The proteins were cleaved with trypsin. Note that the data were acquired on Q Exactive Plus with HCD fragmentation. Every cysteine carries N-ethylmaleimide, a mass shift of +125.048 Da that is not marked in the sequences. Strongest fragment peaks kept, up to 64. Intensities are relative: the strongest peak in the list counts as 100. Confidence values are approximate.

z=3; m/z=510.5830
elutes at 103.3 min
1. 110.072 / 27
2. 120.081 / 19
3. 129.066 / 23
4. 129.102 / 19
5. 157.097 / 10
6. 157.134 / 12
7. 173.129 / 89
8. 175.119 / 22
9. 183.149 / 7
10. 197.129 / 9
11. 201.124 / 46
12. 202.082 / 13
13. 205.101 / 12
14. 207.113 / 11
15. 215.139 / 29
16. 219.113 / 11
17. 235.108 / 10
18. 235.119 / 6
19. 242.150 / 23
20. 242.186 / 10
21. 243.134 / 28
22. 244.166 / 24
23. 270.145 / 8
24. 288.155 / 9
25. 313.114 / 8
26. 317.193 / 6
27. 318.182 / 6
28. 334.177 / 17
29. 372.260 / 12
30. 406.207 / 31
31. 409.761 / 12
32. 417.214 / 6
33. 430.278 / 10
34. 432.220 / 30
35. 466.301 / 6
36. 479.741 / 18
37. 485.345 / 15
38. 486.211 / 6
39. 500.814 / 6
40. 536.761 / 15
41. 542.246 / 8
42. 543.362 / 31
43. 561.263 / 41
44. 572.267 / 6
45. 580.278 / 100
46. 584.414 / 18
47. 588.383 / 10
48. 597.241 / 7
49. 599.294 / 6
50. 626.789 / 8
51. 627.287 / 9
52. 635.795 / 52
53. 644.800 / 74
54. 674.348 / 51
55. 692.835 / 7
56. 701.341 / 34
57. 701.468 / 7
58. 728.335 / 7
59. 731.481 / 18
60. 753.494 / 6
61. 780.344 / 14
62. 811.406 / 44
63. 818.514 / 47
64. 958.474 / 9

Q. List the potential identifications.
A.
* GALESNFHLEGAER	very strong, 99%

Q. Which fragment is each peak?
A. {"y1": 175.119, "y4": 432.220, "y5": 561.263, "y6": 674.348, "y7": 811.406, "y7^2": 406.207, "y8": 958.474, "y8^2": 479.741, "y9^2": 536.761, "y10^2": 580.278, "y11^2": 644.800, "y12^2": 701.341, "b2": 129.066, "b3": 242.150, "b6": 572.267, "y11-H2O^2": 635.795, "y12-NH3^2": 692.835, "internal-SN": 202.082, "internal-LE-CO": 215.139, "internal-LE": 243.134, "internal-SNFH": 486.211, "H immonium": 110.072, "F immonium": 120.081}
Likely co-fragmented peptide: SLSFVIKPK [z=2] - b2 201.124, y2 244.166, b3 288.155, y3 372.260, y4 485.345, y5 584.414, y6 731.481, y7 818.514